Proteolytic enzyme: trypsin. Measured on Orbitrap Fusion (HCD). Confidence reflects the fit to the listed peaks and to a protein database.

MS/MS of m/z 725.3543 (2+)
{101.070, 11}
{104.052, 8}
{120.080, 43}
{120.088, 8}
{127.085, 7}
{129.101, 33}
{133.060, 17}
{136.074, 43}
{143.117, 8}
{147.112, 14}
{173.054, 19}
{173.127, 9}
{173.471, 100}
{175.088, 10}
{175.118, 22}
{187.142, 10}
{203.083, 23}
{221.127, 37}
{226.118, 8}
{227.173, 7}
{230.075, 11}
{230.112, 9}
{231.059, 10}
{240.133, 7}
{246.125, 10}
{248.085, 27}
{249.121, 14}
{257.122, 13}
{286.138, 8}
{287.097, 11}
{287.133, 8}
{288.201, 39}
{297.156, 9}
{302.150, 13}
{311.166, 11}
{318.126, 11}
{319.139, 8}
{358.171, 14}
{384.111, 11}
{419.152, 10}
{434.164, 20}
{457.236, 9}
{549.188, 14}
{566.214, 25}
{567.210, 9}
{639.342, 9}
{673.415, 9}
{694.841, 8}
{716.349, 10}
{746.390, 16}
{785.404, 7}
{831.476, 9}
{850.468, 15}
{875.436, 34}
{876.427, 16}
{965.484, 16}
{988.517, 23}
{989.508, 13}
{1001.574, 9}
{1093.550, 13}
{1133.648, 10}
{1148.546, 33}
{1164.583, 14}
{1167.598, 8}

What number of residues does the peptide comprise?
Peptide length = 12 residues.

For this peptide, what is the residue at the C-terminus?
Residue: arginine (R).

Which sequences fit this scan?
* MAVC[Carbamidomethyl]IENAC[Carbamidomethyl]LIR (almost certain, 99%)

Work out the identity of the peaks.
175.118 -> y1; 288.201 -> y2; 746.390 -> y6; 875.436 -> y7; 988.517 -> y8; 1148.546 -> y9; 203.083 -> b2; 302.150 -> b3; 175.088 -> a2; 716.349 -> precursor-H2O 2+; 104.052 -> imm(M)